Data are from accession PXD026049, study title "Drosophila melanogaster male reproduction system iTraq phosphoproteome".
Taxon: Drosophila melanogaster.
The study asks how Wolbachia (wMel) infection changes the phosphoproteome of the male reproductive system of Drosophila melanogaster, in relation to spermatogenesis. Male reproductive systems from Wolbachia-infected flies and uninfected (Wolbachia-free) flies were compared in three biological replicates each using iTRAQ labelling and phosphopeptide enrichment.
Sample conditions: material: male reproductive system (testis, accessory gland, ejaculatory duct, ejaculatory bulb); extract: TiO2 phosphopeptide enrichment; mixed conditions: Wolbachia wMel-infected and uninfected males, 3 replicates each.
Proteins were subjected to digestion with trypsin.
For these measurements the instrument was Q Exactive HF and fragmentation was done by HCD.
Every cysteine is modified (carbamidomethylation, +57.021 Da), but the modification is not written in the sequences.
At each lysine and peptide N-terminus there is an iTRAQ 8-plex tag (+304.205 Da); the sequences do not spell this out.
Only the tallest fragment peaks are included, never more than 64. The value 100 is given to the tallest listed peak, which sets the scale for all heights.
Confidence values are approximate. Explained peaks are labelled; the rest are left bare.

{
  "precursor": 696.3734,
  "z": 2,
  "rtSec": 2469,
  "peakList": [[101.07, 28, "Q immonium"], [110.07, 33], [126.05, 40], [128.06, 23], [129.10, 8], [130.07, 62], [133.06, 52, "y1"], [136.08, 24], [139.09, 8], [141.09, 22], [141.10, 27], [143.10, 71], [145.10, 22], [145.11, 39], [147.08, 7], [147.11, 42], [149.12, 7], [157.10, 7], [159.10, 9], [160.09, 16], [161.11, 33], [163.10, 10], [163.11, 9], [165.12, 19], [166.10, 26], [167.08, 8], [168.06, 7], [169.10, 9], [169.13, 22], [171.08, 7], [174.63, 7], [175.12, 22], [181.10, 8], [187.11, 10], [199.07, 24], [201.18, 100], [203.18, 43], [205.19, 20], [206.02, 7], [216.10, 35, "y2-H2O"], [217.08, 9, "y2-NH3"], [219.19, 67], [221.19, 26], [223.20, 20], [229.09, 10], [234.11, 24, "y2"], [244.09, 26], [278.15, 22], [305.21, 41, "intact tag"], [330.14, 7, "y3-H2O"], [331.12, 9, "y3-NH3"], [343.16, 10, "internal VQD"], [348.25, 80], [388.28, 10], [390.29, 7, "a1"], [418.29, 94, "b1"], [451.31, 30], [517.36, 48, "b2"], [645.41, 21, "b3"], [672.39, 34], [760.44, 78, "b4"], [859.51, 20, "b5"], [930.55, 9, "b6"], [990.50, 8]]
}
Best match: LVQDVANNTN (very high)
PTMs: only the fixed ones; Calculated monoisotopic mass: 1390.7359 Da; Precursor error: -2.6 ppm; Precursor neutral mass: 1390.732 Da; Cleavage: one end was not made by the enzyme; Residues the ladder does not order: none